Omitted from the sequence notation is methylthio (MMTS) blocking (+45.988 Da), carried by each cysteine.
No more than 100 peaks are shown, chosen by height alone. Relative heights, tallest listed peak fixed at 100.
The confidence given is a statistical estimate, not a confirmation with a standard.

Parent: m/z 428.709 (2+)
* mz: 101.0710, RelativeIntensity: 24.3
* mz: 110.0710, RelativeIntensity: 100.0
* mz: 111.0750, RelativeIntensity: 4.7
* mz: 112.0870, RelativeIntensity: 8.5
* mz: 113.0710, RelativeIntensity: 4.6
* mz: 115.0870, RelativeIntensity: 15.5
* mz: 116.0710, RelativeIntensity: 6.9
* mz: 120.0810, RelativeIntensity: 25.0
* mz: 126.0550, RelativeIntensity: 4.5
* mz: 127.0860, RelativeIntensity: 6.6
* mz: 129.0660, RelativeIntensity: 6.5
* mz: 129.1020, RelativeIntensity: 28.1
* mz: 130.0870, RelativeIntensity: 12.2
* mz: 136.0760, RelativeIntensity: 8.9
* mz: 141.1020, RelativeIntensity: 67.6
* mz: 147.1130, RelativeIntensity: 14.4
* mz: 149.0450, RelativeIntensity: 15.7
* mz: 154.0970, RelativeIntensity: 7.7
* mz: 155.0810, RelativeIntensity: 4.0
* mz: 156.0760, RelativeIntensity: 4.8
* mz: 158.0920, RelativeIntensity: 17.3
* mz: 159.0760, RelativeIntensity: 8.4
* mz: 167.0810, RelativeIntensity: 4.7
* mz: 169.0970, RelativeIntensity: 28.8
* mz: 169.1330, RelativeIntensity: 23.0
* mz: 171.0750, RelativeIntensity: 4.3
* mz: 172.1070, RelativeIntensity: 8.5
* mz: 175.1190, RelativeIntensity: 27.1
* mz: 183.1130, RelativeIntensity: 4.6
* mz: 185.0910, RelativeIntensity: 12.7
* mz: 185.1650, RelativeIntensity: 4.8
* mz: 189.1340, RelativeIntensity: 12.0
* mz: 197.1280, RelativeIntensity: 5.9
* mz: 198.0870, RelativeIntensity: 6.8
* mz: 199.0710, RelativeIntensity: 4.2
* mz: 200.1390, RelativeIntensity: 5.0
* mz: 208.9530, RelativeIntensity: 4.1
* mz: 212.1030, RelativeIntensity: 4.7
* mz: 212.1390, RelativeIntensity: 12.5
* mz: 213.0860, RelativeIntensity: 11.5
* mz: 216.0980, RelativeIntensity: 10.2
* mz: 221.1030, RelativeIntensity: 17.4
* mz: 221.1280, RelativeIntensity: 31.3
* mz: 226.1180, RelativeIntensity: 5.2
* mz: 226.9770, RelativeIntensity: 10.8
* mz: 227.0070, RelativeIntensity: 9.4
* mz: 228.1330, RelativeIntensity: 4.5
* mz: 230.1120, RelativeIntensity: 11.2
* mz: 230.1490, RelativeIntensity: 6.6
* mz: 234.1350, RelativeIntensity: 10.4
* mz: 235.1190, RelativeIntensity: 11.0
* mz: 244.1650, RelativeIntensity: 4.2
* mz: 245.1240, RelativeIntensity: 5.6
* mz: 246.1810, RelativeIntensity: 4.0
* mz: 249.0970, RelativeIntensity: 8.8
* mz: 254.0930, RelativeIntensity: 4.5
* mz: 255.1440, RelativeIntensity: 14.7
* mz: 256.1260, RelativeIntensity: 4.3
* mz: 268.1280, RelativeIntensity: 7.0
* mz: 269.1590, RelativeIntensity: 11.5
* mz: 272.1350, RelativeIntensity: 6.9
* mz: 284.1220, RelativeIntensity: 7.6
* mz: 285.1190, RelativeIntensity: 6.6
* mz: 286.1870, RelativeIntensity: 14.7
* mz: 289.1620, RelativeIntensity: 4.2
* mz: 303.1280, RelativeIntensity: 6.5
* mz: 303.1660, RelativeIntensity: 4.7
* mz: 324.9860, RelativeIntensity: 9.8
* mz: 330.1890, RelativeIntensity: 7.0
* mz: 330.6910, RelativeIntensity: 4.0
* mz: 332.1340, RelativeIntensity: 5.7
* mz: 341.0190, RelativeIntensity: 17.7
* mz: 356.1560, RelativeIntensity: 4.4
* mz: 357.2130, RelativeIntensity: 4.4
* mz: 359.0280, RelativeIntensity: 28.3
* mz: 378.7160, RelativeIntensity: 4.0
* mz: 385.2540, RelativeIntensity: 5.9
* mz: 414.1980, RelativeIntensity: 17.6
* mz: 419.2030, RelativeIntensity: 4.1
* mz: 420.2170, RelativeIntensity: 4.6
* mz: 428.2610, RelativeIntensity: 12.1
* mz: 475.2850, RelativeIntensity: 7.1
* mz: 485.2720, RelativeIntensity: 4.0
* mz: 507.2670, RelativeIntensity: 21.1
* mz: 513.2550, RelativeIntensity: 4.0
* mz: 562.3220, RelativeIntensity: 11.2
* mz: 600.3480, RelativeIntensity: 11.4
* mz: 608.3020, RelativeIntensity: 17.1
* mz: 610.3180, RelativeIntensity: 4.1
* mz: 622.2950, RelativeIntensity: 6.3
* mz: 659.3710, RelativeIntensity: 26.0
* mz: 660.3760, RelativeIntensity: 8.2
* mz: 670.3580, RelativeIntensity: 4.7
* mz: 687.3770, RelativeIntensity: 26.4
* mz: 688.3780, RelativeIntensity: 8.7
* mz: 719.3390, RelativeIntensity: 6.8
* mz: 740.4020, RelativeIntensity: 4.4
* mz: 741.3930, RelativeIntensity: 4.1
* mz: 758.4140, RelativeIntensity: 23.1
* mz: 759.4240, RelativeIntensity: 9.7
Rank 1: HPDAFGGR (98%)
Mods: none; Molecular formula: C37H53N13O11; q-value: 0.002; Organism: Homo sapiens
What each peak is:
- H immonium, 110.0710
- H immonium iso1, 111.0750
- R-NH3 immonium, 112.0870
- F immonium, 120.0810
- y1-NH3, 158.0920
- y1, 175.1190
- b2, 235.1190
- y3-NH3, 272.1350
- int(PDA), 284.1220
- y3, 289.1620
- b3-H2O, 332.1340
- y4-NH3, 419.2030
- y5, 507.2670
- y6, 622.2950

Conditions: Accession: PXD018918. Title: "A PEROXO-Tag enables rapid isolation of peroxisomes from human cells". Sample organism: Homo sapiens. Experimental condition: strain: HEK293T; material: whole-cell lysate; extract: none (whole-cell digest); pool: Control-PEROXO and HA-PEROXO cells combined, high pH fractionated. Enzymatic digestion was performed using trypsin. MS used: Q Exactive HF-X.